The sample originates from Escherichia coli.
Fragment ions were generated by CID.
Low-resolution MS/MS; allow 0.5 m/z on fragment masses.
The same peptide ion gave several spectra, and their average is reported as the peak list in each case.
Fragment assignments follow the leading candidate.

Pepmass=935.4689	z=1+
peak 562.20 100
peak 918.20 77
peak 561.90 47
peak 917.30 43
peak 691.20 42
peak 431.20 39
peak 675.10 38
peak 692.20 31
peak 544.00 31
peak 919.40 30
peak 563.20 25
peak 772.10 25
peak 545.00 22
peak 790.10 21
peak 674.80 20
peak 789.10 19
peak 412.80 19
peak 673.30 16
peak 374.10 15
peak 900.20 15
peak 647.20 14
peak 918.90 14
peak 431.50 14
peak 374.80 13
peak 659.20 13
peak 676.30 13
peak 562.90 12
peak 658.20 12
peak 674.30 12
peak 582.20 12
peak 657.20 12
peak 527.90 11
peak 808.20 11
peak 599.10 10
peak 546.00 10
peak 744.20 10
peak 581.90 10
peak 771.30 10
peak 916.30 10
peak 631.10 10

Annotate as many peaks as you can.
374.10 [y3 or b3], 431.20 [y4], 544.00 [b5-H2O], 561.90 [b5 or y5], 647.20 [a6], 657.20 [b6-H2O], 673.30 [y6-H2O], 675.10 [b6], 691.20 [y6], 771.30 [b7-H2O], 789.10 [b7], 917.30 [prec-H2O]

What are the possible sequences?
{"MLEMGLNK": 0.99}

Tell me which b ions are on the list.
b6 and b7.

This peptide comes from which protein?
Asparagine--tRNA ligase (asnS, P0A8M0), residues 407 to 414.